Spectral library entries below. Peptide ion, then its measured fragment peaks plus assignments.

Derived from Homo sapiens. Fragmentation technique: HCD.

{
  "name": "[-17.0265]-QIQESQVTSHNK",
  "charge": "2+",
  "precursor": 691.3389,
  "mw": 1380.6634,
  "mz": [70.07, 84.04, 84.08, 86.10, 101.07, 102.06, 110.07, 129.07, 129.10, 130.09, 147.11, 197.13, 216.10, 225.12, 241.08, 258.11, 261.16, 327.13, 345.14, 353.18, 398.21, 450.73, 482.22, 485.25, 515.25, 551.25, 561.76, 569.26, 570.27, 570.77, 579.28, 586.29, 626.33, 643.30, 682.33, 682.83, 685.36, 796.39, 813.42, 900.45],
  "intensity": [106, 231, 310, 86, 669, 77, 139, 83, 344, 107, 195, 327, 84, 225, 214, 446, 306, 109, 96, 1000, 188, 78, 363, 311, 90, 92, 91, 206, 198, 250, 110, 582, 90, 77, 137, 204, 309, 114, 105, 190],
  "annotation": ["", "a(1)", "imm K-NH3", "imm L/I", "imm Q", "imm E", "imm H", "", "y(1)-H2O", "y(1)-NH3", "y(1)", "a(2)", "int. SQ", "b(2)", "", "int. QE", "y(2)", "int. QES-H2O", "int. QES", "b(3)", "y(3)", "y(8)++", "b(4)", "y(4)", "y(9)++", "b(5)-H2O", "", "b(5)", "y(10)-H2O++", "y(10)-NH3++", "y(10)++", "y(5)", "", "", "prec-H2O++", "prec-NH3++", "y(6)", "b(7)", "y(7)", "y(8)"]
}
Assignment confidence: almost certain